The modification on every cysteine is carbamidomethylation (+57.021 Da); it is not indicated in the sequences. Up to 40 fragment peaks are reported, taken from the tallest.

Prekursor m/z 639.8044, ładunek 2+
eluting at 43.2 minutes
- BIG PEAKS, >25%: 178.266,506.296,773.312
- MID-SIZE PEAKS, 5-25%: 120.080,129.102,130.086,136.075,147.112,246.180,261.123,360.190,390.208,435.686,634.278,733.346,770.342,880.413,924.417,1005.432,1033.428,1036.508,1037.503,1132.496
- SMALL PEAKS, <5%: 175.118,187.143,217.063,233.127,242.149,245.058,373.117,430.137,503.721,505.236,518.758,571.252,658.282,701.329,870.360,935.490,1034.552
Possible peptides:
#1 M[Oxidation]D[Dehydrated]VGGLSDPYVK: 90%
Modifications: oxidation on M1 and dehydration on D2
Precursor error: -1.5 ppm
Residues the ladder does not order: M1-D2, G4-L6
Annotated peaks: 129.102 -> y1-H2O, 130.086 -> y1-NH3, 136.075 -> imm(Y), 147.112 -> y1, 217.063 -> a2, 233.127 -> internal-PY-CO, 245.058 -> b2, 246.180 -> y2, 261.123 -> internal-PY, 360.190 -> internal-PYV, 506.296 -> y4, 571.252 -> b6, 658.282 -> b7, 773.312 -> b8, 870.360 -> b9, 935.490 -> y9, 1005.432 -> a10, 1033.428 -> b10, 1034.552 -> y10, 1132.496 -> b11

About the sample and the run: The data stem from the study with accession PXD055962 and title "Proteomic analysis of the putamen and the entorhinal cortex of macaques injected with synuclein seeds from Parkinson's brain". The sample: organism: Papio (baboon). The digesting enzyme was trypsin. The spectra come from Orbitrap Fusion Lumos, and fragmentation was by HCD.